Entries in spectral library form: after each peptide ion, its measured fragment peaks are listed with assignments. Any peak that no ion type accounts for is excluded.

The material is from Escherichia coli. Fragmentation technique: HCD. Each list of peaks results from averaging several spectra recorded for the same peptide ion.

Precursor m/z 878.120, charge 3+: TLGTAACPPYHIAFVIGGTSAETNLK
187.144	100	a(2)
197.128	5	b(2)-H2O
215.139	37	b(2)
254.150	7	b(3)-H2O
260.197	5	y(2)
272.159	8	b(3)
355.198	5	b(4)-H2O
358.176	5	int(PPY)
373.209	4	b(4)
374.241	7	y(3)
426.236	7	b(5)-H2O
475.289	14	y(4)
495.237	9	int(PPYH)
497.278	7	b(6)-H2O
600.282	5	b(7)-H2O
604.332	7	y(5)
608.319	6	int(PPYHI)
675.367	7	y(6)
679.356	7	int(PPYHIA)
762.401	8	y(7)
863.447	4	y(8)
920.471	12	y(9)
977.490	37	y(10)
999.528	4	y(19)-NH3²⁺
1008.034	29	y(19)²⁺
1059.534	4	y(20)²⁺
1090.574	21	y(11)
1130.572	4	y(22)²⁺
1189.641	8	y(12)
1200.592	5	y(24)-H2O²⁺
1209.619	6	y(24)²⁺
1336.710	8	y(13)
1407.747	16	y(14)
1520.835	6	y(15)
1657.884	4	y(16)
Estimated confidence: 0.99